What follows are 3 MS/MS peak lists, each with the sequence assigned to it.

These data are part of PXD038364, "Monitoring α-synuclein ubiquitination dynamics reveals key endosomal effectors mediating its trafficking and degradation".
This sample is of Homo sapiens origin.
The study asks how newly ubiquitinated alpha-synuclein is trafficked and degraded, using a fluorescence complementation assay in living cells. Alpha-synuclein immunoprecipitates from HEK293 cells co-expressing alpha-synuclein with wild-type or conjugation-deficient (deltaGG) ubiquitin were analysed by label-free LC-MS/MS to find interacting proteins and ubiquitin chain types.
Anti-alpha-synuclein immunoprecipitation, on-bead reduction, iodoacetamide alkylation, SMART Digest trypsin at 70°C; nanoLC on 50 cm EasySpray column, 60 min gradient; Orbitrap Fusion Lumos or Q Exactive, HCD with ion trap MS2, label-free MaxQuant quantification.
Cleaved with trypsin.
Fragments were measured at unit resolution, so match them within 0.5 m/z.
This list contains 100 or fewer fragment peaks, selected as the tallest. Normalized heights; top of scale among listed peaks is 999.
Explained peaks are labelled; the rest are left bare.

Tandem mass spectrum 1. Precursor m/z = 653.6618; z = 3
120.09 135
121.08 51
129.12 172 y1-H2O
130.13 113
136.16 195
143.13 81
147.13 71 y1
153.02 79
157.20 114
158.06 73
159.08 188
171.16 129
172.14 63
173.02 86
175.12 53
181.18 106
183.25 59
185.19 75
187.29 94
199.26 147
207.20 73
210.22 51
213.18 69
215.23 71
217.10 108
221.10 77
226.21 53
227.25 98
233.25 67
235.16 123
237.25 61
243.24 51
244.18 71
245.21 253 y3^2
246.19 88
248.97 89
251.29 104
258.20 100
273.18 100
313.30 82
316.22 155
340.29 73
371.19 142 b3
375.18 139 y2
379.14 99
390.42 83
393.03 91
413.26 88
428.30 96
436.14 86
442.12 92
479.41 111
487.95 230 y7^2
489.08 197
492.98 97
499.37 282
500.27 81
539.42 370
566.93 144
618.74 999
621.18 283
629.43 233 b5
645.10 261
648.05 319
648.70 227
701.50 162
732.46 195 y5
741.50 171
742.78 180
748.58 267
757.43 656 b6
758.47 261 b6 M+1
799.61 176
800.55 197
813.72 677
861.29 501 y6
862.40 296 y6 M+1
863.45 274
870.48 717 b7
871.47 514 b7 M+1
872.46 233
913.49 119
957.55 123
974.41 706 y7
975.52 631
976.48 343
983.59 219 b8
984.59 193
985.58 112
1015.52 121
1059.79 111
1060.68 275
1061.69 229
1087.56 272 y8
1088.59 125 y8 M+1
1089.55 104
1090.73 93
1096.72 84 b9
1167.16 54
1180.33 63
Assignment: KLEEEQIILEDQNC[+125.0477]K with an M+2 precursor, 0.90
Source protein: Myosin-9 (MYH9, P35579)

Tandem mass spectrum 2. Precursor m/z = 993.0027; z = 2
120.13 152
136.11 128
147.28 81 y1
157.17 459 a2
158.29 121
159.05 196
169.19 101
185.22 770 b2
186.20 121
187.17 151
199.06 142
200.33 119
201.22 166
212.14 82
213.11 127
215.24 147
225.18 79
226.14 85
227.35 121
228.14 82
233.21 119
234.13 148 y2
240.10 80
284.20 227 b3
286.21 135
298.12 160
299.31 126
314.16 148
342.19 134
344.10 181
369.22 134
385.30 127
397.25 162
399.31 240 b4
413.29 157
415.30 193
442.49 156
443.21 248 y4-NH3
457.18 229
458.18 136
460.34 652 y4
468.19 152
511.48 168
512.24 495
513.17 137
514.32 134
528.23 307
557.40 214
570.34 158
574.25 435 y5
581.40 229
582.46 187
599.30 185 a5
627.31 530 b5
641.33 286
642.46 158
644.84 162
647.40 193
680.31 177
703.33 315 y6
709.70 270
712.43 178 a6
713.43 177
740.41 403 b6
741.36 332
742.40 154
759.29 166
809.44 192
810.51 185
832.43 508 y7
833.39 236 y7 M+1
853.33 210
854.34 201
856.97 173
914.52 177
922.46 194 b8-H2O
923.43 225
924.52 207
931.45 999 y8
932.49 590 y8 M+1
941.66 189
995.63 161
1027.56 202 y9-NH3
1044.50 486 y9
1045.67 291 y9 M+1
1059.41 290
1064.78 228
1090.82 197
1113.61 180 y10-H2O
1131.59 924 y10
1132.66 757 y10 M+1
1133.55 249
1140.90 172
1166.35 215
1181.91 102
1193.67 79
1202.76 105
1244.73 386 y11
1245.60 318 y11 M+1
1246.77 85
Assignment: AIVDC[+125.0477]IISIVEENPESK with an M+1 precursor, 0.90
Source protein: Coatomer subunit gamma-2 (COPG2, Q9UBF2)

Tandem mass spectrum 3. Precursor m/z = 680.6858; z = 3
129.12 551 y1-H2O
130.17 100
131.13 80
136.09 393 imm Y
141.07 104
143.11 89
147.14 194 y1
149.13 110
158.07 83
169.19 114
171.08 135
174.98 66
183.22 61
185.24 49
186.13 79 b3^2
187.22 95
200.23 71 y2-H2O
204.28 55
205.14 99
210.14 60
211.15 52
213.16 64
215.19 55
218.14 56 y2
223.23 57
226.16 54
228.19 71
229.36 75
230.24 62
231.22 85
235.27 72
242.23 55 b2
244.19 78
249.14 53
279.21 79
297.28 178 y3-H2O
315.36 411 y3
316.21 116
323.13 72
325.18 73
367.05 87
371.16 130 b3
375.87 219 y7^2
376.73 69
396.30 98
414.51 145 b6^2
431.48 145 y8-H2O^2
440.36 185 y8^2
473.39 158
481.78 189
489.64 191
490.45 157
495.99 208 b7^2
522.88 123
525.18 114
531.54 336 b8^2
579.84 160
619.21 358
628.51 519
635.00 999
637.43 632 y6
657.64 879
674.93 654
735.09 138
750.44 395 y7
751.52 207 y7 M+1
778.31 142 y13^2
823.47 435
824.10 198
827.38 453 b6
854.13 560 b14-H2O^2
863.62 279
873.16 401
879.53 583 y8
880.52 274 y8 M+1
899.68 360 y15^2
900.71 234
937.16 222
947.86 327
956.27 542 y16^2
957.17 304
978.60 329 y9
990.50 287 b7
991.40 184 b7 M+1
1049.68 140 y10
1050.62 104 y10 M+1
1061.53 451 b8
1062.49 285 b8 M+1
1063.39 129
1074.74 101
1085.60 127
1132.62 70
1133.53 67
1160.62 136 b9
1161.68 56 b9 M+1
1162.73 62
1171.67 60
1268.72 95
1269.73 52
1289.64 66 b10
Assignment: KLENC[+125.0477]NYAVELGKHPAK with an M+1 precursor, 0.90
Source protein: Plastin-3 (PLS3, P13797)